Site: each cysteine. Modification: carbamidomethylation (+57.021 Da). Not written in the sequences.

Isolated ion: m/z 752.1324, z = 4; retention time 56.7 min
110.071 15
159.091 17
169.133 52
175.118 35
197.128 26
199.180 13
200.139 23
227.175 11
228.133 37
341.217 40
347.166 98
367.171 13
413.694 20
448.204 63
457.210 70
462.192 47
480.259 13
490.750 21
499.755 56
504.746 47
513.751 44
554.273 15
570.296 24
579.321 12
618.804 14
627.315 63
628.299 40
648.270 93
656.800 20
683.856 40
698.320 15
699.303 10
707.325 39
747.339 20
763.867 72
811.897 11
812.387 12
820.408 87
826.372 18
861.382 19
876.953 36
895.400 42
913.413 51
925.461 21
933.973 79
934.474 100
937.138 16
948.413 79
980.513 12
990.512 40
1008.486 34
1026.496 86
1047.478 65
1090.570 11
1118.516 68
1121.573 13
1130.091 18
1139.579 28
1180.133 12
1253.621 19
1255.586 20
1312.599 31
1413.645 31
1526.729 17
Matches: {"PVYGHGSQSLINLLLTGHAVSNVWDGDR": "99%"}
Mods: none
Formula: C133H205N39O41
Monoisotopic mass: 3004.5155 Da
Mass error: -5.0 ppm
Cleavages seen: 22 of 27
Protein: Ubiquitin carboxyl-terminal hydrolase MINDY-3 (MINDY3, Q9H8M7)
Location: 211-238
Organism: Homo sapiens
Measured neutral mass: 3004.500 Da
Stretches of unproven order: P1-V2, Y3-H5, G6-S7, G26-D27
Marked peaks: H immonium = 110.071, W immonium = 159.091, a_2 = 169.133, y_1 = 175.118, b_2 = 197.128, int(LI-CO) = 199.180, int(IN-CO) = 200.139, int(LI) = 227.175, int(IN) = 228.133, int(LIN) = 341.217, y_3 = 347.166, int(TGHA) = 367.171, b_8 2+ = 413.694, b_9-H2O 2+ = 448.204, b_9 2+ = 457.210, y_4 = 462.192, b_10-H2O 2+ = 504.746, b_10 2+ = 513.751, b_5 = 554.273, b_11 2+ = 570.296, b_12-NH3 2+ = 618.804, b_12 2+ = 627.315, y_5 = 648.270, y_12 2+ = 656.800, b_13 2+ = 683.856, b_7 = 698.320, y_13 2+ = 707.325, y_6 = 747.339, y_14 2+ = 763.867, y_15-NH3 2+ = 811.897, y_15 2+ = 820.408, y_7 = 861.382, y_16 2+ = 876.953, b_9-H2O = 895.400, b_9 = 913.413, y_17-NH3 2+ = 925.461, y_17 2+ = 933.973, y_17 2+ iso1 = 934.474, y_26 3+ = 937.138, y_8 = 948.413, y_18 2+ = 990.512, b_10-H2O = 1008.486, b_10 = 1026.496, y_9 = 1047.478, y_20 2+ = 1090.570, y_10 = 1118.516, b_11-H2O = 1121.573, b_22 2+ = 1130.091, b_11 = 1139.579, b_12 = 1253.621, y_11 = 1255.586, y_12 = 1312.599, y_13 = 1413.645, y_14 = 1526.729

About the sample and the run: Organism(s): Homo sapiens. Precursor fragmentation: HCD.